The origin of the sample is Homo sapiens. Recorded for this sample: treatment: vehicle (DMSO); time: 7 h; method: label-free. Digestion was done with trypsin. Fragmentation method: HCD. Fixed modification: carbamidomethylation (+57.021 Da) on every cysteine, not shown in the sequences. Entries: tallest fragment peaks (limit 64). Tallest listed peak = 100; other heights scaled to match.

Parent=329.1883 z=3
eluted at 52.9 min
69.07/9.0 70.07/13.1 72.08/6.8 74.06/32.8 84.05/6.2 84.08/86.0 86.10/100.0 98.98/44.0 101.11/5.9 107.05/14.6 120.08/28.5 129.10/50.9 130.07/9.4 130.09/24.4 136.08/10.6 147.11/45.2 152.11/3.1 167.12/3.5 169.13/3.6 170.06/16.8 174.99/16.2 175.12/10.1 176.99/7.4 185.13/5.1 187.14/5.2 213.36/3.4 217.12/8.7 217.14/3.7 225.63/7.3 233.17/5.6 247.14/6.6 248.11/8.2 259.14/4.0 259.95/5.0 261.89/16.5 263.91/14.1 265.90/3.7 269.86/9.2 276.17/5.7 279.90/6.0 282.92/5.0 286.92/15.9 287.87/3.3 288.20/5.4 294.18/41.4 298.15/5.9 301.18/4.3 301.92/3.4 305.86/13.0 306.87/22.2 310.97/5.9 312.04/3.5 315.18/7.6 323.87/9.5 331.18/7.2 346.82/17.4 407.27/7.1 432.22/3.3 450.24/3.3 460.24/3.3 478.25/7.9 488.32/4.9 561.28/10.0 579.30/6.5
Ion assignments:
m/z 147.11: y1
m/z 74.06: y1^2+
m/z 294.18: y2
m/z 407.27: y3
m/z 315.18: b2
m/z 478.25: b3
m/z 579.30: b4
m/z 129.10: y1-H2O
m/z 130.09: y1-NH3
m/z 276.17: y2-H2O
m/z 298.15: b2-NH3
m/z 460.24: b3-H2O
m/z 561.28: b4-H2O
m/z 101.11: a1
m/z 84.08: immonium K-NH3
m/z 86.10: immonium L/I
m/z 120.08: immonium F
m/z 136.08: immonium Y
Possible identities:
#1 KWYTIFK (0.99)
Modified residues: none
Share of listed intensity explained: 54%
Bond coverage: 5 of 6
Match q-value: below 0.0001
Source protein: Ubiquitin-like protein 5 (UBL5, Q9BZL1)
Position in protein: 46-52
Species: Homo sapiens